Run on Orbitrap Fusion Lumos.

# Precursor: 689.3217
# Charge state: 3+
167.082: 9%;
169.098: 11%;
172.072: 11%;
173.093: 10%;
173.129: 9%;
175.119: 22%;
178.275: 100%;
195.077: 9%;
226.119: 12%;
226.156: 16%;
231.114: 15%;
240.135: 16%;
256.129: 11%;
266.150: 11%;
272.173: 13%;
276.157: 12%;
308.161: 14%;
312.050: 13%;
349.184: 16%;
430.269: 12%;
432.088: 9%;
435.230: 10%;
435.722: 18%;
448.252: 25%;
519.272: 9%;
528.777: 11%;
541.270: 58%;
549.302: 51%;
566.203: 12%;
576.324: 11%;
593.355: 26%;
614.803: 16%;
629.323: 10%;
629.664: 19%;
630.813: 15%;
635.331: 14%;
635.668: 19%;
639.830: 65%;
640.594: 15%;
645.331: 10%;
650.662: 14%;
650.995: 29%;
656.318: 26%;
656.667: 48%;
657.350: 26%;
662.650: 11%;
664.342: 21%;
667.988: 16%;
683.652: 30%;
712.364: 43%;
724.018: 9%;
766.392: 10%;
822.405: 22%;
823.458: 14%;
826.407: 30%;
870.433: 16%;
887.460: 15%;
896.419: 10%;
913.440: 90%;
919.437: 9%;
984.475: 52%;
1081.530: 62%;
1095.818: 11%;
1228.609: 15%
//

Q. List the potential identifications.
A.
- QM(+15.99)RPKT(+79.97)FPASNYTVSSR - 0.99

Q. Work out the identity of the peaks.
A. internal-PA at 169.098, y1 at 175.119, internal-PK at 226.156, b4-18^2 at 256.129, y5-18^2 at 266.150, y3 at 349.184, y4 at 448.252, y10^2 at 541.270, y5 at 549.302, b5-64 at 593.355, y11^2 at 614.803, y12-98^2 at 656.318, p-98^3 at 656.667, b5 at 657.350, p-64^3 at 667.988, p-17^3 at 683.652, y6 at 712.364, y7 at 826.407, b7-98 at 887.460, y8-17 at 896.419, y8 at 913.440, y9 at 984.475, y10 at 1081.530, y11 at 1228.609

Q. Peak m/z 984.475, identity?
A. The peak at m/z 984.475 is the ion y9, which here means the last 9 residues (ASNYTVSSR), charge 1+.